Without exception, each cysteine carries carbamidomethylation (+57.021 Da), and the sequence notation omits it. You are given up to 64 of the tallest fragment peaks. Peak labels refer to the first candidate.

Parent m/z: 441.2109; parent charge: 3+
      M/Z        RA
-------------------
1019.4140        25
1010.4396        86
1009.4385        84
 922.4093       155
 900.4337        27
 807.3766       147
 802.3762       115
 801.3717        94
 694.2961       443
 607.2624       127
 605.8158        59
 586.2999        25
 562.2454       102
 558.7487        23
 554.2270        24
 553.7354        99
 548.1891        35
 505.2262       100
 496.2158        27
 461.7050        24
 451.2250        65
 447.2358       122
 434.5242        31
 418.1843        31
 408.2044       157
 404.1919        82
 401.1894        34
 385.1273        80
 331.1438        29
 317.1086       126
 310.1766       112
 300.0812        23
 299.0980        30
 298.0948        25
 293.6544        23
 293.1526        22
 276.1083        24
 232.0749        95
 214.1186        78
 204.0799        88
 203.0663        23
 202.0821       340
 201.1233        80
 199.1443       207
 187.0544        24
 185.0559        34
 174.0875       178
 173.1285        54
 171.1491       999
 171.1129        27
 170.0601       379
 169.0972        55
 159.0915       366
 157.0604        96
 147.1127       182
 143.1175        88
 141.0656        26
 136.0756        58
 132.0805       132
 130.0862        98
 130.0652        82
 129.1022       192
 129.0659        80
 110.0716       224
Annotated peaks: 171.1491 -> a2, 694.2961 -> y5, 202.0821 -> internal-NS, 110.0716 -> Imm-H, 199.1443 -> b2, 129.1022 -> y1-H2O, 147.1127 -> y1, 174.0875 -> internal-NS-CO, 922.4093 -> y7, 807.3766 -> y6, 607.2624 -> y4, 317.1086 -> internal-NSD, 447.2358 -> y3, 310.1766 -> y2, 562.2454 -> y9++, 505.2262 -> y8++, 553.7354 -> y9-NH3++, 130.0862 -> y1-NH3, 1010.4396 -> y8 iso1, 1009.4385 -> y8, 404.1919 -> y6++, 385.1273 -> internal-SCH, 201.1233 -> internal-IS, 214.1186 -> internal-VN, 136.0756 -> Imm-Y, 173.1285 -> internal-IS-CO, 548.1891 -> internal-SCHY, 185.0559 -> internal-SD-H2O, 299.0980 -> internal-NSD-H2O, 496.2158 -> y8-H2O++, 298.0948 -> internal-CH, 461.7050 -> y7++, 203.0663 -> internal-SD, 293.1526 -> y2-NH3
Shortlist:
1. VVNSDISCHYK (99%)
PTMs: only the fixed ones; Calculated monoisotopic mass: 1320.6132 Da; Matched intensity: 67%; Bond coverage: 9 of 10; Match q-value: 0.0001; Observed mass: 1320.611 Da

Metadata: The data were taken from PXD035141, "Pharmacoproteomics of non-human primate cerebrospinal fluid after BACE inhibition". The material is from Macaca mulatta. The sample: material: cerebrospinal fluid. Peptides were produced with trypsin as the protease. The measurements used Q Exactive as the mass spectrometer and HCD for fragmentation.